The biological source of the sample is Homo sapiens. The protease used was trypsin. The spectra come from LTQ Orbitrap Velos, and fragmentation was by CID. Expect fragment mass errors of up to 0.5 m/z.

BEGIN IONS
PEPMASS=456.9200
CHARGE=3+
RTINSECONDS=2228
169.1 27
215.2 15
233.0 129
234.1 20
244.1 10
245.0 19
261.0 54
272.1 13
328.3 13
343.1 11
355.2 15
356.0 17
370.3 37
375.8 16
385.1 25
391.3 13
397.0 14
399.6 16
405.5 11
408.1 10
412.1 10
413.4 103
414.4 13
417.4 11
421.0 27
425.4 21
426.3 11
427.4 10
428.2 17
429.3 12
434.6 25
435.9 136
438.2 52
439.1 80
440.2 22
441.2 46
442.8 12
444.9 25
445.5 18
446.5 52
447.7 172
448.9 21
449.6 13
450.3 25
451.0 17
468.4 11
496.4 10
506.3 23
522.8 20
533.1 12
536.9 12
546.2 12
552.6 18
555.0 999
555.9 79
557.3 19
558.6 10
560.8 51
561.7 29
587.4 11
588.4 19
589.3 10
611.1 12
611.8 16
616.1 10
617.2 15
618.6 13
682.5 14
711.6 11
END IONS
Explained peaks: 233.0: a2, 261.0: b2, 441.2: y4-H2O, 506.3: y9(2+), 555.0: y10(2+)
Likeliest peptide: M[Oxidation]IPPTKPEIQAK
Posterior probability: 95%
Modifications: oxidation on M1 | Error: -7.4 ppm | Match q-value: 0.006 | Source protein: SURP and G-patch domain-containing protein 2 (SUGP2, Q8IX01) | Protein's organism: Homo sapiens | Precursor neutral mass: 1367.738 Da | Order not shown by the fragments: M1-I2, P4-K12